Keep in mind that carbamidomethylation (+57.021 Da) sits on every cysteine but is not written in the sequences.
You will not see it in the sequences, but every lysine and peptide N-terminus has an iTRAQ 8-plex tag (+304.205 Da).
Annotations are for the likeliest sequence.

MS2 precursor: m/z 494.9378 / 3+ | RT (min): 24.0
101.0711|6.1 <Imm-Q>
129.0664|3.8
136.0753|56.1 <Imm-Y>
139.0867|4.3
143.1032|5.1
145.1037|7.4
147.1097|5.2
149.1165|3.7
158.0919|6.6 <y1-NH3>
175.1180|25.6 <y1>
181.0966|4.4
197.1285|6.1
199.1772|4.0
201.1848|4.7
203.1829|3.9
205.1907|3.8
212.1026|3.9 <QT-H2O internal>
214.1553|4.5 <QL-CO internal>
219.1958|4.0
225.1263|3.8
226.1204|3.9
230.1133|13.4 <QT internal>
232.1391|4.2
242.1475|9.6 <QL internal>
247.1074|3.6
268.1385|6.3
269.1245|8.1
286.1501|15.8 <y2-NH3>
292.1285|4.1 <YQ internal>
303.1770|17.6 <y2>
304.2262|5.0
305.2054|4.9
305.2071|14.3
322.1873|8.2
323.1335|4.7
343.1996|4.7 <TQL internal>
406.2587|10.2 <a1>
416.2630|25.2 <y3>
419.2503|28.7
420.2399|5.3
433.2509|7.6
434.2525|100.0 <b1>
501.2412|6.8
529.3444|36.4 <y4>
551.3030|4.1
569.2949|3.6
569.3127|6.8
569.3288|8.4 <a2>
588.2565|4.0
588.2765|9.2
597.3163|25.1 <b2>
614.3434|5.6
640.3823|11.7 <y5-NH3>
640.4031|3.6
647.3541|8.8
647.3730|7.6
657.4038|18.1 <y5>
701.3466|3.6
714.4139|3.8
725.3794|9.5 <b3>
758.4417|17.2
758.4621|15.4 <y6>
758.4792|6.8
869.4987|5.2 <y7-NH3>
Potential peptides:
1. EYQTQLIQR, probability 0.99
PTMs: only the fixed ones | Theoretical neutral mass: 1481.8145 Da | Precursor error: -15.4 ppm | Intensity explained: 62% | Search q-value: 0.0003 | Source protein: AAA+ ATPase domain-containing protein (DYNC1H1, A0ABI7XU61) | Organism: Felis catus | Order not shown by the fragments: none

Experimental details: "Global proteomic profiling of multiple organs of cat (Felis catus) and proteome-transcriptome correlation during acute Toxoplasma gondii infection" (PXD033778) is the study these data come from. Species of origin: Felis catus. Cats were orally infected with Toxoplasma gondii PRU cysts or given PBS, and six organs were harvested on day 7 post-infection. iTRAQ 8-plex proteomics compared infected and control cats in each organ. Sample conditions: time: 7 days post-infection. Peptides were produced with trypsin as the protease. Tandem mass spectra were obtained on TripleTOF 5600.